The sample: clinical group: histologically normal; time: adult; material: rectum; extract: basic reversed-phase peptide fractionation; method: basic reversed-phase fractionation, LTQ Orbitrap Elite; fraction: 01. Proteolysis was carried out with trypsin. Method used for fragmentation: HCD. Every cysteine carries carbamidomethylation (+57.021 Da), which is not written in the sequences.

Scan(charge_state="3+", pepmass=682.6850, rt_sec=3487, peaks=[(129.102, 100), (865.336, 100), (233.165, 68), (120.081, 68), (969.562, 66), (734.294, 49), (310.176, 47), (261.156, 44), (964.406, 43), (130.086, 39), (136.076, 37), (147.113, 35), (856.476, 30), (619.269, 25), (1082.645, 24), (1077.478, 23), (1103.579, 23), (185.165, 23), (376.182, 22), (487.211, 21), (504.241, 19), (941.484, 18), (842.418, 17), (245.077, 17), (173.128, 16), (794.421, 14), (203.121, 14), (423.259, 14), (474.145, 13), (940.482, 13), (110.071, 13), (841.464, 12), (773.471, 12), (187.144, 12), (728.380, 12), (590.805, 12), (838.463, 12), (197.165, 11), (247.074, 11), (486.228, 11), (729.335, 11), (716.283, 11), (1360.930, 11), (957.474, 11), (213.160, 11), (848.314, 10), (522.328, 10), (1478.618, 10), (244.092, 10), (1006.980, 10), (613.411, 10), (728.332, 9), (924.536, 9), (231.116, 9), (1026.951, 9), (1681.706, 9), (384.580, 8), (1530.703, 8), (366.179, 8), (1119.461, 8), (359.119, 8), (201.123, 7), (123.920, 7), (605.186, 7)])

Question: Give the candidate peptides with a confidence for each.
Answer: IKKLEDEILVMDDQN[Deamidated]NK (0.90); IKKLEDEILVMDDQNN[Deamidated]K (0.10)

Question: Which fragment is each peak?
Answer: [(129.10, "y1-H2O"), (865.34, "y7"), (969.56, "b8"), (734.29, "y6"), (261.16, "y2"), (964.41, "y8"), (130.09, "y1-NH3"), (147.11, "y1"), (856.48, "b7"), (619.27, "y5"), (1082.65, "b9"), (185.17, "int(LV-CO)"), (376.18, "y3"), (487.21, "y4-NH3"), (504.24, "y4"), (245.08, "int(ED)"), (203.12, "int(VM-CO)"), (474.15, "int(DDQN[Deamidated])"), (838.46, "b7-H2O"), (247.07, "int(MD)"), (486.23, "y4-H2O"), (716.28, "y6-H2O"), (213.16, "int(LV)"), (848.31, "y7-NH3"), (244.09, "int(DQ)"), (231.12, "int(VM)"), (359.12, "int(DDQ)")]

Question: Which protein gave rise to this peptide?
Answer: Myosin-11 (MYH11, P35749), residues 980 to 996.